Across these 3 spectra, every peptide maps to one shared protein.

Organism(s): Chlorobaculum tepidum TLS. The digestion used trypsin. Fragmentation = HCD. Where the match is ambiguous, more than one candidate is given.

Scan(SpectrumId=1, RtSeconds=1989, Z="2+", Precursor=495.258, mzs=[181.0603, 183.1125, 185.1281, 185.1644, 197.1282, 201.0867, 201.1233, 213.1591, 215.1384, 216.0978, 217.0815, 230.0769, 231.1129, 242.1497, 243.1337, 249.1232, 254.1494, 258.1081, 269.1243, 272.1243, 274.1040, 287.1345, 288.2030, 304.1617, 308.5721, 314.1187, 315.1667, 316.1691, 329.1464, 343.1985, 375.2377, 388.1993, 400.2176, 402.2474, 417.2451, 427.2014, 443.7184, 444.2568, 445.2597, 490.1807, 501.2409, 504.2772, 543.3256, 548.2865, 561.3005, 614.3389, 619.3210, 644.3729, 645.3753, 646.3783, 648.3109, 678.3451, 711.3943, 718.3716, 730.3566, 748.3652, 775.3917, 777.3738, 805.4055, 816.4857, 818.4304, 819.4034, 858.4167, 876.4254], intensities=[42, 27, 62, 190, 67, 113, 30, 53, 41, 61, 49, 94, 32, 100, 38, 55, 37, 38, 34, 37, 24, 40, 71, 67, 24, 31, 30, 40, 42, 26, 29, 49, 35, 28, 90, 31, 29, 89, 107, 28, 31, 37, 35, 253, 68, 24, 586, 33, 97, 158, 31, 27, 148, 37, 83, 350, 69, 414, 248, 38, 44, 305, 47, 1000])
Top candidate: LGAEAMIER
Chance of being right: 0.99
Fragment ions: 304.1617: y2 | 417.2451: y3 | 548.2865: y4 | 619.3210: y5 | 748.3652: y6 | 819.4034: y7 | 876.4254: y8 | 242.1497: b3 | 287.1345: y2-NH3 | 400.2176: y3-NH3 | 730.3566: y6-H2O | 858.4167: y8-H2O | 201.0867: int(AE) | 215.1384: int(IE-CO) | 243.1337: int(IE) | 258.1081: int(GAE) | 272.1243: int(AEA) | 316.1691: int(AMI) | 329.1464: int(GAEA)
Likely co-fragmented peptide: ALSVDEISR, charge 2, m/z 495.27; its peaks: 185.1281: b2 | 375.2377: y3 | 504.2772: y4 | 718.3716: y6 | 805.4055: y7

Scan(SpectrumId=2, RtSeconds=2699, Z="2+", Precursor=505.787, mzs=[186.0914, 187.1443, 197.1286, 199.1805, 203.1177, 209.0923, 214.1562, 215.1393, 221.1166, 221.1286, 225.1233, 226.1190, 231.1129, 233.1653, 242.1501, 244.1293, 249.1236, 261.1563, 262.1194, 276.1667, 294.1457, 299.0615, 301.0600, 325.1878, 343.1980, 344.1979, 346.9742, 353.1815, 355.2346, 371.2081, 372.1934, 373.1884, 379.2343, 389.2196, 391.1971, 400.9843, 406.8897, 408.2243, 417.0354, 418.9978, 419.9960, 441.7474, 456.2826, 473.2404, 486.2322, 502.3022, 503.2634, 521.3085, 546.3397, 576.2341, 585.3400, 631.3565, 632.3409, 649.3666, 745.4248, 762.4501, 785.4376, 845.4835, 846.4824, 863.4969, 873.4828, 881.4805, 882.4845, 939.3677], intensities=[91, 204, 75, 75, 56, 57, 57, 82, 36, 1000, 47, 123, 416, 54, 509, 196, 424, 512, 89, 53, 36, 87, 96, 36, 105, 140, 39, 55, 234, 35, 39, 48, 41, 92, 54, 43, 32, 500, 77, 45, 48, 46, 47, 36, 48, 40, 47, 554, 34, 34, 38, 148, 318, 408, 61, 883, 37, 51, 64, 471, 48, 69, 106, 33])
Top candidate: FTLQLFNK
Chance of being right: 0.99
Fragment ions: 261.1563: y2 | 408.2243: y3 | 521.3085: y4 | 649.3666: y5 | 325.1878: y5²⁺ | 762.4501: y6 | 863.4969: y7 | 249.1236: b2 | 244.1293: y2-NH3 | 391.1971: y3-NH3 | 632.3409: y5-NH3 | 745.4248: y6-NH3 | 845.4835: y7-H2O | 231.1129: b2-H2O | 344.1979: b3-H2O | 473.2404: b4-NH3 | 585.3400: b5-H2O | 221.1286: a2 | 187.1443: int(TL-CO) | 197.1286: int(TL-H2O) | 214.1562: int(LQ-CO) | 215.1393: int(TL) | 242.1501: int(LQ) | 262.1194: int(FN) | 343.1980: int(TLQ) | 355.2346: int(LQL) | 389.2196: int(QLF) | 456.2826: int(TLQL) | 502.3022: int(LQLF) | 503.2634: int(QLFN)

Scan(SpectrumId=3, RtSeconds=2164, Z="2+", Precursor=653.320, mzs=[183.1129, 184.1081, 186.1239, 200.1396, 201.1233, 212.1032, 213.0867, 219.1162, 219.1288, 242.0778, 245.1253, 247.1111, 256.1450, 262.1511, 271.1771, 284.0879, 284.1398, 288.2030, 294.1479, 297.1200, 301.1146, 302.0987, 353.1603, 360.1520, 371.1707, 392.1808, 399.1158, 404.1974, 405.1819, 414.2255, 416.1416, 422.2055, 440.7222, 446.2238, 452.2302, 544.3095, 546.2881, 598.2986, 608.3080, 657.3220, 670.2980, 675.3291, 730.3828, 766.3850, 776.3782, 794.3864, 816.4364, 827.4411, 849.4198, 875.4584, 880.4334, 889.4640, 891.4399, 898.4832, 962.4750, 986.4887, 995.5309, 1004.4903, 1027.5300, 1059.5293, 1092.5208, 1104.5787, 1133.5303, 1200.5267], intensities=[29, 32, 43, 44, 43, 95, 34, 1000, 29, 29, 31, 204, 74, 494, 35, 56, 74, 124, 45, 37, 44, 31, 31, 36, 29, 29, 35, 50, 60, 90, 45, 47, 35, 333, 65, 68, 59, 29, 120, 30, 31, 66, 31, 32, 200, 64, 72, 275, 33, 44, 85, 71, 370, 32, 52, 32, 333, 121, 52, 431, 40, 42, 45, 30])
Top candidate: M(ox)VPAPWSVQM(ox)K
Chance of being right: 0.99
Fragment ions: 294.1479: y2 | 422.2055: y3 | 608.3080: y5 | 794.3864: y6 | 891.4399: y7 | 446.2238: y7²⁺ | 962.4750: y8 | 1059.5293: y9 | 247.1111: b2 | 404.1974: y3-H2O | 405.1819: y3-NH3 | 544.3095: y5-CH4SO | 776.3782: y6-H2O | 827.4411: y7-CH4SO | 414.2255: y7-CH4SO²⁺ | 898.4832: y8-CH4SO | 995.5309: y9-CH4SO | 183.1129: b2-CH4SO | 219.1162: a2 | 256.1450: int(PW-CO) | 284.1398: int(PW) | 353.1603: int(PWS-H2O) | 371.1707: int(PWS) | 452.2302: int(PAPW) | 598.2986: int(PWSVQ)

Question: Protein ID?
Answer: Geranylgeranyl diphosphate reductase (bchP, Q8KAB0).

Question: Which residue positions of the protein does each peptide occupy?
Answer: FTLQLFNK (124-131), LGAEAMIER (288-296), MVPAPWSVQMK (360-370).

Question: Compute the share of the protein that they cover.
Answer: 28 of 383 residues, which is 7%.